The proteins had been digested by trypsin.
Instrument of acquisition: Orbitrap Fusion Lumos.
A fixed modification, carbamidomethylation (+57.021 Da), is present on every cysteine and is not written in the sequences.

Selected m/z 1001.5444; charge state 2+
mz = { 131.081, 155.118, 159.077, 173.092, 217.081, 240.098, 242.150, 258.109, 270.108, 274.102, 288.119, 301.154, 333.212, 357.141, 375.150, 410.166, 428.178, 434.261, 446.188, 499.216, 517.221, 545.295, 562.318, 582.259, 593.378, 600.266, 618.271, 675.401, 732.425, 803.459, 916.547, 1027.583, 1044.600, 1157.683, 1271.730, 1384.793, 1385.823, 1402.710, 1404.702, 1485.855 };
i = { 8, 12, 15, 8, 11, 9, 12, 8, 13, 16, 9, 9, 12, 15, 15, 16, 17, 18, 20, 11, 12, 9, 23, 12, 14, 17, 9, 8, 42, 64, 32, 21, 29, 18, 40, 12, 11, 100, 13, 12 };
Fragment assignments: 333.212 is y3 +SVK; 434.261 is y4 +T; 562.318 is y5 +Q; 675.401 is y6 +L; 732.425 is y7 +G; 803.459 is y8 +A; 916.547 is y9 +I; 1044.600 is y10 +Q; 1157.683 is y11 +L; 1271.730 is y12 +N; 1384.793 is y13 +L; 1485.855 is y14 +T; 159.077 is b2 +SA; 274.102 is b3 +D; 375.150 is b4 +T; 446.188 is b5 +A; 517.221 is b6 +A; 618.271 is b7 +T; 545.295 is y5-NH3; 1027.583 is y10-NH3; 357.141 is b4-H2O; 428.178 is b5-H2O; 499.216 is b6-H2O; 600.266 is b7-H2O; 131.081 is a2; 173.092 is internal TA; 217.081 is internal DT; 242.150 is internal LQ; 270.108 is internal ADT-H2O; 288.119 is internal ADT
Proposed sequence: SADTAATLNLQIAGLQTSVK [99%]
Molecular formula: C85H148N24O31; Theoretical neutral mass: 2001.0742 Da; Error: +0.0 ppm; Explained intensity: 73%; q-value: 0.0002; Precursor neutral mass: 2001.074 Da; Stretches of unproven order: S1-A2, S18-K20